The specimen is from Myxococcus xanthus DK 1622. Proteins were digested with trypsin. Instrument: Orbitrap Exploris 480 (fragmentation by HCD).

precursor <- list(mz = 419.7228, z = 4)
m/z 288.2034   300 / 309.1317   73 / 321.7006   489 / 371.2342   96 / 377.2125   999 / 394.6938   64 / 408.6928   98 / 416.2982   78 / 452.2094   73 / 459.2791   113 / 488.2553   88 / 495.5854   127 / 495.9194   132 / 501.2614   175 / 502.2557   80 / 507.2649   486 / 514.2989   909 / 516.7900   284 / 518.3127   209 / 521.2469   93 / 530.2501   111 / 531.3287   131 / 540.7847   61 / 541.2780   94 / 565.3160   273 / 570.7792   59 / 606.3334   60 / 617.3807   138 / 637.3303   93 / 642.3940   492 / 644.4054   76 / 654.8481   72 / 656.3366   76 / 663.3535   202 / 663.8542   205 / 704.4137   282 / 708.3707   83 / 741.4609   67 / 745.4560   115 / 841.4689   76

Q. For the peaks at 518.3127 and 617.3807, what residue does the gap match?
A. Difference 99.0680, in line with valine (V) (residue mass 99.0684).

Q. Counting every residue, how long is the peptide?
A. 15 amino acid residues.

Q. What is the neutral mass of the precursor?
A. The expression (m/z − 1.00728) × 4 evaluates to 1674.862 Da.

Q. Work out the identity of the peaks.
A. [(507.2649, "y13^3"), (288.2034, "y2"), (704.4137, "y6"), (518.3127, "y4"), (663.8542, "y11^2 iso1"), (663.3535, "y11^2"), (501.2614, "b14^3"), (617.3807, "y5"), (530.2501, "b10^2"), (541.2780, "y9-NH3^2"), (521.2469, "b10-H2O^2"), (488.2553, "y12^3"), (841.4689, "y7"), (309.1317, "int. GHN"), (540.7847, "y9-H2O^2"), (606.3334, "y10^2"), (570.7792, "b11-H2O^2")]

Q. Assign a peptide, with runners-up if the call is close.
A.
#1 GVGHNLQEHSVVMIR | 99%

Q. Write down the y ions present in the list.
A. y2, y4, y5, y6, y7, y10, y11, y12 and y13.

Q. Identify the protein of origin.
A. Small ribosomal subunit protein uS12 (rpsL, Q1D779), residues 69 to 83.

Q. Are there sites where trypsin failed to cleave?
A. No.